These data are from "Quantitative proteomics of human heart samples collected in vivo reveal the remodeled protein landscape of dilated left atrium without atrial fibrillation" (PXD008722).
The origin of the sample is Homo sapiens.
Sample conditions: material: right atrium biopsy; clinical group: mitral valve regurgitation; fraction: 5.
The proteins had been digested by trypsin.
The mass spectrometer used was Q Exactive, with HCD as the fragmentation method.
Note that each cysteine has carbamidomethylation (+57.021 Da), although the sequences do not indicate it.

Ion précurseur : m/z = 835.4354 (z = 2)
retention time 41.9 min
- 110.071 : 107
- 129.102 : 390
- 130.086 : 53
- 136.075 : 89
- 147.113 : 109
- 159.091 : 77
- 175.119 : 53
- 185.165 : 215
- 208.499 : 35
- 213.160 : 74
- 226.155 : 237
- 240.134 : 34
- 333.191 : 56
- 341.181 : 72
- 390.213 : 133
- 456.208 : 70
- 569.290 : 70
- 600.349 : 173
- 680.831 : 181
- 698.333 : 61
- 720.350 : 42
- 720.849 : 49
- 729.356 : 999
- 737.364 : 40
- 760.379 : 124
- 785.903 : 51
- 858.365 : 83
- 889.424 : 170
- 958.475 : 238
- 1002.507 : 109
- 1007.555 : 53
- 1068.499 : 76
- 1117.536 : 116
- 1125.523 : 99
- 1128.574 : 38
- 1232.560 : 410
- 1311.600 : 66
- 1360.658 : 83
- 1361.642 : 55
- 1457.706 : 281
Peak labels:
129.10: y1-H2O+
130.09: y1-NH3+
147.11: y1+
159.09: W immonium
185.17: a2+
213.16: b2+
226.16: int PK
333.19: y2+
341.18: int PKD
390.21: y3+
456.21: int PKDD
569.29: int PKDDI
600.35: y5+
680.83: y11++
698.33: int PKDDIE
720.35: y12-H2O++
720.85: y12-NH3++
729.36: y12++
760.38: y6+
785.90: y13++
889.42: y7+
1002.51: y8+
1117.54: y9+
1232.56: y10+
1360.66: y11+
1457.71: y12+
Interpretation: VLPKDDIECPLGWK 99%
Modified residues: only the fixed ones
Formula: C76H120N18O22S
Monoisotopic mass: 1668.8545 Da
Error: +1.0 ppm
Bonds covered: 12 of 13
Measured neutral mass: 1668.856 Da
Order not shown by the fragments: P10-L11